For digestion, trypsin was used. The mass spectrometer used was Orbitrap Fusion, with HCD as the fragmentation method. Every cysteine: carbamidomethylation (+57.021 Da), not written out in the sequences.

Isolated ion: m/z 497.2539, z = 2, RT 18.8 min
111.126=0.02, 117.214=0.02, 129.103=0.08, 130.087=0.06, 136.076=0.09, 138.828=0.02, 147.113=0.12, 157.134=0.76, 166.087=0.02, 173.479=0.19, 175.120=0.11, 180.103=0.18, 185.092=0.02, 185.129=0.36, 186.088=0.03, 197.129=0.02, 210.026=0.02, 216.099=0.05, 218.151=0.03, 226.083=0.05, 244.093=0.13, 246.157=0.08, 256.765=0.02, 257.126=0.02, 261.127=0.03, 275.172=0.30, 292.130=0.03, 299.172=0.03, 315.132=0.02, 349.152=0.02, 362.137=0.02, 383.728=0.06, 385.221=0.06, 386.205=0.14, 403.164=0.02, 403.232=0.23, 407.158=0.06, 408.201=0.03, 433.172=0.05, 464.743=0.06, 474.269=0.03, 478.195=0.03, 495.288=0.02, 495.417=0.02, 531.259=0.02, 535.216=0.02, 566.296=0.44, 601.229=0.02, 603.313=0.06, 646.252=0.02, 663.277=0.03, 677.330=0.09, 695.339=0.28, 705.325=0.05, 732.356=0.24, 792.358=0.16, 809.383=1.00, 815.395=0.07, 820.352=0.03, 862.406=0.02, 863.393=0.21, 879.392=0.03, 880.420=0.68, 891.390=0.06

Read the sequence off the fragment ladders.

The precursor ion (m/z 497.2539, charge 2+) has a neutral mass of 992.493 Da.

y ladder from the C-terminus, baseline water + proton = 19.018:
y1 147.113: +128.095 = K
y2 218.151: +71.038 = A
y3 275.172: +57.021 = G
y4 403.232: +128.060 = Q
y5 566.296: +163.064 = Y
y6 695.339: +129.043 = E
y7 809.383: +114.044 = N
y8 880.420: +71.037 = A
Final y -> MH+: 113.08 = L/I

The b series goes from the N-terminus, and its starting value is a proton (1.007):
b2 185.129: +184.122 = maybe A + L/I; order not shown
b3 299.172: +114.043 = N

The peptide that matches is LANEYQGAK, with a calculated mass of 992.493 Da. Telling L from I takes more than these masses.

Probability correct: 0.99
Fragment annotation:
y1-H2O: 129.103
y1-NH3: 130.087
immonium Y: 136.076
y1: 147.113
a2: 157.134
b2: 185.129
internal AN: 186.088
internal NE-CO: 216.099
y2: 218.151
internal NE-H2O: 226.083
internal NE: 244.093
internal QGA: 257.126
y3: 275.172
internal YQ: 292.130
b3: 299.172
internal ANE: 315.132
internal YQG: 349.152
y4-H2O: 385.221
y4-NH3: 386.205
y4: 403.232
internal NEY: 407.158
internal ANEY: 478.195
internal NEYQ: 535.216
y5: 566.296
y6-H2O: 677.330
y6: 695.339
y7-NH3: 792.358
y7: 809.383
y8-H2O: 862.406
y8-NH3: 863.393
y8: 880.420